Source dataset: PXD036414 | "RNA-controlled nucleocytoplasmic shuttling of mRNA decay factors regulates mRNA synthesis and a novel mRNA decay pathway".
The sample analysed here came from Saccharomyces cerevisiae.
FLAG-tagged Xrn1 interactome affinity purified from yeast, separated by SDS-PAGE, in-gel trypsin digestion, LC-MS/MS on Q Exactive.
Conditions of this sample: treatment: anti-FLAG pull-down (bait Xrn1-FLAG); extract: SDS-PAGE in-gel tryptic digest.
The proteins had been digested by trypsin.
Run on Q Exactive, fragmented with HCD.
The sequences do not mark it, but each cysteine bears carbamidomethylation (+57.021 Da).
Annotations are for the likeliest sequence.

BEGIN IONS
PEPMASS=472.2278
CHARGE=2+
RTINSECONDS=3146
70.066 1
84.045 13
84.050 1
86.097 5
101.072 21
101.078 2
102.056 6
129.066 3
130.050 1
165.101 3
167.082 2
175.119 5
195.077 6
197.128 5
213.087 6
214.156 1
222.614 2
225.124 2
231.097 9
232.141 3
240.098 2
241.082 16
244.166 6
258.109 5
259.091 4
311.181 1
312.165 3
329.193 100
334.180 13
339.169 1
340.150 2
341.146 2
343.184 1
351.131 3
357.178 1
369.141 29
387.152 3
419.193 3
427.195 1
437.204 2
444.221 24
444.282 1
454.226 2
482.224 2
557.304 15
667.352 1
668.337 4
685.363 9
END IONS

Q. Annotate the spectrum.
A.
175.119  y1
232.141  y2
329.193  y3
444.221  y4
222.614  y4++
557.304  y5
685.363  y6
343.184  y6++
259.091  b2
387.152  b3
311.181  y3-H2O
312.165  y3-NH3
427.195  y4-NH3
667.352  y6-H2O
668.337  y6-NH3
334.180  y6-H2O++
241.082  b2-H2O
369.141  b3-H2O
482.224  b4-H2O
102.056  a1
231.097  a2
213.087  internal-DP
240.098  internal-EQ-H2O
258.109  internal-EQ
357.178  internal-QID
70.066  imm P
84.045  imm E-H2O
86.097  imm L/I
101.072  imm Q

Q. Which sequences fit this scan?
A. EEQIDPGR (near certain, 99%)

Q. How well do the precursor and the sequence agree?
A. The error is +0.4 ppm relative to the theoretical m/z of 472.2276.